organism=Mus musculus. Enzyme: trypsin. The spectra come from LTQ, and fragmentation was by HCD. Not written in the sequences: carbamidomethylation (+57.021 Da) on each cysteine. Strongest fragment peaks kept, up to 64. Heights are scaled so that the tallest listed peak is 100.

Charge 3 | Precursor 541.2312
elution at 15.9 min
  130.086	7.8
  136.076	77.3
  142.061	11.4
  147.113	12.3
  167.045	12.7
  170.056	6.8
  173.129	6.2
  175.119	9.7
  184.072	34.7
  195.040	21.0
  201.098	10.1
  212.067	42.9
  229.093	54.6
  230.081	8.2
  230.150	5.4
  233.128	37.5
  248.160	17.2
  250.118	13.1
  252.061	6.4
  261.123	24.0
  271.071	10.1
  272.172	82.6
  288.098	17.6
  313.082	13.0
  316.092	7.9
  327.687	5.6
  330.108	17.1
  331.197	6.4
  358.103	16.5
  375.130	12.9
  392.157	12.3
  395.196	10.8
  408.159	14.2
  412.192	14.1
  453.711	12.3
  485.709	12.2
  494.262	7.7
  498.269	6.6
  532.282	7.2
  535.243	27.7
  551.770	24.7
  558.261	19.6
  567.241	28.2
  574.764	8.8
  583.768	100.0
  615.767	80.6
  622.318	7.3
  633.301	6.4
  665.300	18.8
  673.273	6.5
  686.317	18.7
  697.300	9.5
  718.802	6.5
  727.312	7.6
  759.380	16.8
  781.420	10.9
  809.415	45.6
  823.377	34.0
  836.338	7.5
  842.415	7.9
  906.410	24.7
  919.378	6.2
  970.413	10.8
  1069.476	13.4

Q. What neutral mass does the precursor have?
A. 1620.672 Da, which is the difference m/z − 1.00728 multiplied by 3.

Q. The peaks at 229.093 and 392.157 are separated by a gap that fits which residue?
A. The difference is 163.064, which corresponds to tyrosine (Y), residue mass 163.063.

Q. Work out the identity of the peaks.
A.
147.113 y1 +K
248.160 y2 +T
395.196 y3 +M(ox)
558.261 y4 +Y
686.317 y5 +Q
823.377 y6 +H
412.192 y6++
970.413 y7 +M(ox)
485.709 y7++
567.241 y8++ +Y
615.767 y9++ +P
697.300 y10++ +Y
229.093 b2 +NN
392.157 b3 +Y
130.086 y1-NH3
230.150 y2-H2O
331.197 y3-CH4SO
494.262 y4-CH4SO
622.318 y5-CH4SO
759.380 y6-CH4SO
906.410 y7-CH4SO
453.711 y7-CH4SO++
1069.476 y8-CH4SO
535.243 y8-CH4SO++
583.768 y9-CH4SO++
665.300 y10-CH4SO++
212.067 b2-NH3
375.130 b3-NH3
201.098 a2
408.159 internal-PYM(ox)
673.273 internal-PYM(ox)HQ
836.338 internal-PYM(ox)HQY
136.076 imm(Y)

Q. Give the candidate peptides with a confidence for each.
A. NNYPYM(ox)HQYM(ox)TK
How sure: 99%

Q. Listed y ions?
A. y1, y2, y3, y4, y5, y6, y7, y8, y9 and y10.